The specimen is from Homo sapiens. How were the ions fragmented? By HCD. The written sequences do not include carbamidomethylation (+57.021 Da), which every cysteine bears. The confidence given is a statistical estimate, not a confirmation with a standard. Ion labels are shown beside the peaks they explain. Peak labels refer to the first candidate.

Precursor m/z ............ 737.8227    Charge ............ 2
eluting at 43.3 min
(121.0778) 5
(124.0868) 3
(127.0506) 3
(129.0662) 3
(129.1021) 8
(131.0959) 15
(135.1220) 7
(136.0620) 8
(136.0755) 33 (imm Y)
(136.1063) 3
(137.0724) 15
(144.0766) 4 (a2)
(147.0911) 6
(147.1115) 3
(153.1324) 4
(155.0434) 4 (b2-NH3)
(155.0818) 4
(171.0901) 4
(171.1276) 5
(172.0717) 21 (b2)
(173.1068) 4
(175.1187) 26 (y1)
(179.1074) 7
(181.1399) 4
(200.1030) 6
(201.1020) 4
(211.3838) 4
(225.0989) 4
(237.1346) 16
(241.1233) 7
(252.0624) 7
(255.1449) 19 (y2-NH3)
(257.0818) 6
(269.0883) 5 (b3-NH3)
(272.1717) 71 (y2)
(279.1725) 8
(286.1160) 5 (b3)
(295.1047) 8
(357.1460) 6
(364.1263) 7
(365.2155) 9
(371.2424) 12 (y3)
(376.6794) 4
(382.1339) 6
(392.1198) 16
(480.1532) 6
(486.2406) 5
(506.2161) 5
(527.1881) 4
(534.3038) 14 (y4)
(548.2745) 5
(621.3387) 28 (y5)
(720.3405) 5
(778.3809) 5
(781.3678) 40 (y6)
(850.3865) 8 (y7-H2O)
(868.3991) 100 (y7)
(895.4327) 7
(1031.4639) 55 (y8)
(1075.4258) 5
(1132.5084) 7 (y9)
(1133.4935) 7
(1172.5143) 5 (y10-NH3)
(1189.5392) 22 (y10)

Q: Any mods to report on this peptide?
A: None.

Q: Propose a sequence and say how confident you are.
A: NGNGTYSCSYVPR (confident)

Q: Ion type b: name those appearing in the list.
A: b2 and b3.

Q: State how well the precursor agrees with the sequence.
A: From the calculated m/z, 737.8226, an error of +0.1 ppm follows.